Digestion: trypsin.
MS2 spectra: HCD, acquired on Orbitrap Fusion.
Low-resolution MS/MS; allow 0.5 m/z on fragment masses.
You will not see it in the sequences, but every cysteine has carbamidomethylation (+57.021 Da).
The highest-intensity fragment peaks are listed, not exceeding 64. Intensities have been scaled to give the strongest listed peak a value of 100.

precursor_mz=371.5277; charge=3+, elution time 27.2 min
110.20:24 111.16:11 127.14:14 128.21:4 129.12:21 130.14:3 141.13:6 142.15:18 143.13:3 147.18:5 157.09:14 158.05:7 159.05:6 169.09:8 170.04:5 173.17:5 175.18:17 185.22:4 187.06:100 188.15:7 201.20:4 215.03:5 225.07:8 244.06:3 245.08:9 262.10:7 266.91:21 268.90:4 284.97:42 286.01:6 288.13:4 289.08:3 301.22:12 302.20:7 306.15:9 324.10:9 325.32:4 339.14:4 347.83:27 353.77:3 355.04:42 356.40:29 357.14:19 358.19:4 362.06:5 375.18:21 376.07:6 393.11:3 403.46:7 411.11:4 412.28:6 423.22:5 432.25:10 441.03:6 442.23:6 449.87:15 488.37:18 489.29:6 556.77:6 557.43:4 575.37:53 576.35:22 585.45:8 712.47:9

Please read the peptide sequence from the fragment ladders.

With a charge of 3+, the precursor at m/z 371.5277 amounts to 1111.561 Da as a neutral molecule.

y-ion series, C-terminus onward, starting at 19.018 (water plus a proton):
y1 175.18: +156.16 = R
y2 262.10: +86.92 = S
y3 375.18: +113.08 = L/I
y4 488.37: +113.19 = L/I
y5 575.37: +87.00 = S
y6 712.47: +137.10 = H
What remains between the final y ion and the whole peptide (MH+)? 400.10 = a stretch that the mass alone does not identify

Together the steps give (400.10 Da)HSLLSR, with each open stretch written as its mass. Mass does not tell L from I, so L stands for either.

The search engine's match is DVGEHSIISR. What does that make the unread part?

- DVGE: calculated 400.159, observed 400.10
Calculated mass 1111.562 Da; observed 1111.561 Da.

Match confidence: confident
Ion assignments: 175.18 y1, 262.10 y2, 375.18 y3, 488.37 y4, 575.37 y5, 712.47 y6, 449.87 y8^2, 157.09 y1-H2O, 557.43 y5-H2O, 347.83 y6-H2O^2, 187.06 a2, 110.20 imm H, 376.07 y3 M+1, 489.29 y4 M+1, 576.35 y5 M+1